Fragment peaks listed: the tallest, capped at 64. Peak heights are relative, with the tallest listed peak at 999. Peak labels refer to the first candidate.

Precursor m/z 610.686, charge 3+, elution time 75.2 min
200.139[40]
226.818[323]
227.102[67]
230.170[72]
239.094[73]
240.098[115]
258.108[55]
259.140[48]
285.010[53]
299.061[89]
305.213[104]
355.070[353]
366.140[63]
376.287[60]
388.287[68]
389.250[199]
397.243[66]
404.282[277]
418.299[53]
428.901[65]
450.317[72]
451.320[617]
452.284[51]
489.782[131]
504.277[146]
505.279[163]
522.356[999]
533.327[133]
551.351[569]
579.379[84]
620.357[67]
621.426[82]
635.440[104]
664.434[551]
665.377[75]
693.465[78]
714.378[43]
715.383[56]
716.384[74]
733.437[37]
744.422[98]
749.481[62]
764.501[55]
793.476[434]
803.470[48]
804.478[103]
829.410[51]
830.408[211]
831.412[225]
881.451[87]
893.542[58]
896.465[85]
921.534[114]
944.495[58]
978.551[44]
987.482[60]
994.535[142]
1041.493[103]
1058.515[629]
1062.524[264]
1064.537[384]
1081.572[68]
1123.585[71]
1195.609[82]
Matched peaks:
| m/z | ion |
|---|---|
| 451.320 | y1+ +K(tmtpro) |
| 522.356 | y2+ +A |
| 635.440 | y3+ +I |
| 749.481 | y4+ +N |
| 404.282 | b1+ +(tmtpro)-V |
| 551.351 | b2+ +F |
| 664.434 | b3+ +I |
| 793.476 | b4+ +E |
| 921.534 | b5+ +Q |
| 978.551 | b6+ +G |
| 1081.572 | b7+ +C |
| 1195.609 | b8+ +N |
| 1064.537 | b7-NH3+ |
| 376.287 | a1+ |
| 893.542 | a5+ |
| 240.098 | internal EQ-H2O |
| 258.108 | internal EQ |
| 305.213 | intact tag |
ID: (tmtpro)-VFIEQGCNIAK(tmtpro)
Assignment confidence: very high, 99%
Competing matches: none close
Chemical formula: C70[13C]14H138N16[15N]4O22S
Backbone bonds with an ion: 10 of 10
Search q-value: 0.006
Observed mass: 1829.036 Da

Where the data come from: The sample was digested using trypsin. These spectra were measured on Orbitrap Fusion Lumos.